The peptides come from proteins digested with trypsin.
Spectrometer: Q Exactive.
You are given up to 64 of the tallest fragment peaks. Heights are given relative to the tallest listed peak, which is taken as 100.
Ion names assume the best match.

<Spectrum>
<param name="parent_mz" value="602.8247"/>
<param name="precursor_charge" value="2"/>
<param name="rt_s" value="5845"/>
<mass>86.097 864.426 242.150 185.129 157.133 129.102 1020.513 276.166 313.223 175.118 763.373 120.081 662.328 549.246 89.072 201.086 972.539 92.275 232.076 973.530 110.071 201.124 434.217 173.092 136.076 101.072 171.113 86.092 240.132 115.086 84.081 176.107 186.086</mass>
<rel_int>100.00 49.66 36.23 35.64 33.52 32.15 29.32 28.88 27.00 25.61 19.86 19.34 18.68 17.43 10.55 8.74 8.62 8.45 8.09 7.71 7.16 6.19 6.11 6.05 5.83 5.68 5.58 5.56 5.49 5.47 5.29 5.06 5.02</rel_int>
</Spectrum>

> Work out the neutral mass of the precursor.
A neutral mass of 1203.635 Da follows from (m/z − 1.00728) × 2.

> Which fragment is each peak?
86.097 -> L/I immonium; 157.133 -> a2; 175.118 -> y1; 185.129 -> b2; 201.124 -> internal VT; 242.150 -> b3; 434.217 -> y3; 549.246 -> y4; 662.328 -> y5; 763.373 -> y6; 864.426 -> y7; 1020.513 -> y9

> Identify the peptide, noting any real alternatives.
LAGVTTLDVC[+57.0215]R
Estimated confidence: fairly high
Lower-ranked matches: -

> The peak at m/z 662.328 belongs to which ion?
m/z 662.328 is due to y5, that is, the last 5 residues (LDVCR), charge 1+.

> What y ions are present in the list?
y1, y3, y4, y5, y6, y7 and y9.

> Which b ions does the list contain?
b2 and b3.